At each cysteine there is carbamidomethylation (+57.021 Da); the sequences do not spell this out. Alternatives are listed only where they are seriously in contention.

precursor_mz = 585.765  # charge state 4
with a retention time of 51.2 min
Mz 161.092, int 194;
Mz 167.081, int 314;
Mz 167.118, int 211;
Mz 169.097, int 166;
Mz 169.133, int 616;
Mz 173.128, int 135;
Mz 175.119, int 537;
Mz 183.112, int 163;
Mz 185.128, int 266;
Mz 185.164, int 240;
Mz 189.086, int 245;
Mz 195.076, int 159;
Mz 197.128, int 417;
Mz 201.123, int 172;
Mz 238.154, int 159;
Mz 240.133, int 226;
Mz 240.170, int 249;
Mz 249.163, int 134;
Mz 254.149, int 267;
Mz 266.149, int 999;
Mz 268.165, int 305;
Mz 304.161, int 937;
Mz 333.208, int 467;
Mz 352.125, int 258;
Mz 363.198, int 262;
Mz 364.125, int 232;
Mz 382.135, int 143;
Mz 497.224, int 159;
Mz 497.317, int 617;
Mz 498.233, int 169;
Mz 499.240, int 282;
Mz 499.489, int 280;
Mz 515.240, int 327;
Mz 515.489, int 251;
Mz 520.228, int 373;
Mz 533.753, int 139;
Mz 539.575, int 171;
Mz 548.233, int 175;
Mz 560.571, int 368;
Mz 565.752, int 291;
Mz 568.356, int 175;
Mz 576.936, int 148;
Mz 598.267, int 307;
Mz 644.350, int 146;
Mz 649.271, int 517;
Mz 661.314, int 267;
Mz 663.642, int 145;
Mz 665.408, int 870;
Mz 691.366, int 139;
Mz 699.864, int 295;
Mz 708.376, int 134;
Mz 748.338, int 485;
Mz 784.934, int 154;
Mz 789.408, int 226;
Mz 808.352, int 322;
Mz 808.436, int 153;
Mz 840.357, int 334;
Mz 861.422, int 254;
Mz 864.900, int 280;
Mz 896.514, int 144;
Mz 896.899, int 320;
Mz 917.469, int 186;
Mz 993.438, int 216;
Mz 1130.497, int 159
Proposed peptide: ALS[+79.9663]PVLSEM[+15.9949]SVHSTAM[+15.9949]SHTSR
Assignment confidence: 90%
Molecular formula: C92H155N28O37PS2; Intensity explained: 27%; Cleavages seen: 8 of 20; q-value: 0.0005; From protein: Neurofilament protein (NF220, Q25388); Precursor neutral mass: 2339.031 Da; Residues whose order the peaks leave open: A1-L2, P4-V5, S7-V11, S13-H18, T19-S20
What each peak is:
- 167.118: b2-H2O
- 175.119: y1
- 185.128: b2
- 254.149: b3-H3PO4
- 352.125: b3
- 363.198: y3
- 364.125: internal-S[+79.9663]PV
- 497.224: y9^2
- 533.753: y10-CH4SO^2
- 560.571: y15^3
- 565.752: y10^2
- 598.267: y16^3
- 663.642: y18^3
- 808.352: y15-CH4SO^2
- 840.357: y15^2
- 864.900: y16-CH4SO^2
- 896.899: y16^2
- 993.438: y9
- 1130.497: y10
Another precursor seems to contribute: TSPQQKLIIVEGCQR [z=3] - b2 189.086, y4 520.228, y5 649.271, y6 748.338, y7 861.422, b8 896.514

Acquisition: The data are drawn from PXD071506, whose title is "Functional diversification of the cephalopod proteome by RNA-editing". The study covers Homo sapiens and Doryteuthis pealeii. Digestion of the proteins employed trypsin. Spectra from Orbitrap Exploris 480, fragmentation method HCD.